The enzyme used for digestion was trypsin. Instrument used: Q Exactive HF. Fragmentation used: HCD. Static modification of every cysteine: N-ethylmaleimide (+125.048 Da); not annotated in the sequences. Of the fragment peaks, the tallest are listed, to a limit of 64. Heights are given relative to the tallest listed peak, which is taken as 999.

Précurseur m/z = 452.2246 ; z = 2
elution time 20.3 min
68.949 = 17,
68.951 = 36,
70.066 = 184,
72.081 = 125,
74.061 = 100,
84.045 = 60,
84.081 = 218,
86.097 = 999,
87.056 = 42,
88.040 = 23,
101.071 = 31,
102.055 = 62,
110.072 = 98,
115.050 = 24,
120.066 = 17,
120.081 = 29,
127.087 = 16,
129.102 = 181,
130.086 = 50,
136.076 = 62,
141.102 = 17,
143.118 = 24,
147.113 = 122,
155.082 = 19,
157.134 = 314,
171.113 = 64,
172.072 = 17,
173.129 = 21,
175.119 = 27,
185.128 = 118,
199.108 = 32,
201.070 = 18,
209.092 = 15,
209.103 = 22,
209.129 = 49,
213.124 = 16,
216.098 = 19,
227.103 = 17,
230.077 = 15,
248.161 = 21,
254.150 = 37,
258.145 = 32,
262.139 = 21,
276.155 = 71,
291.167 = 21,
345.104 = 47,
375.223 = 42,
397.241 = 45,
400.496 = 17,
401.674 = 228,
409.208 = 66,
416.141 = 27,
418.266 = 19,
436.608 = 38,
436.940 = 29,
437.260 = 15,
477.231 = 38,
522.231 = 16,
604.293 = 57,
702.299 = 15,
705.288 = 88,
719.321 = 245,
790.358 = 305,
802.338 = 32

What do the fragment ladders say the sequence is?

Precursor: m/z 452.2246; charge: 2+; neutral mass: 902.435 Da.

Series: y; read from: C-terminus; start: water plus a proton (19.018):
y1 147.113: +128.095 = K
y2 276.155: +129.042 = E
y3 375.223: +99.068 = V
y5 604.293: +229.070 = a gap that fits D + N (order open)
y6 719.321: +115.028 = D
y7 790.358: +71.037 = A
How far from the last y ion to MH+? 113.08 = L/I

Reading, N- to C-terminus: LAD[229.070 Da]VEK (unresolved stretches are given as masses). Any L could be I.

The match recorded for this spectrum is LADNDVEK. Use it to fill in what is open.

229.070 = ND (calculated 229.070)
Calculated mass 902.435 Da; observed 902.435 Da.

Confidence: very strong
Peak labels: {"147.113": "y1", "276.155": "y2", "375.223": "y3", "604.293": "y5", "719.321": "y6", "790.358": "y7", "185.128": "b2", "129.102": "y1-H2O", "130.086": "y1-NH3", "258.145": "y2-H2O", "702.299": "y6-NH3", "157.134": "a2", "230.077": "internal DN", "345.104": "internal DND", "416.141": "internal ADND", "72.081": "imm(V)", "84.045": "imm(E-H2O)", "84.081": "imm(K-NH3)", "86.097": "imm(L/I)", "87.056": "imm(N)", "88.040": "imm(D)", "102.055": "imm(E)"}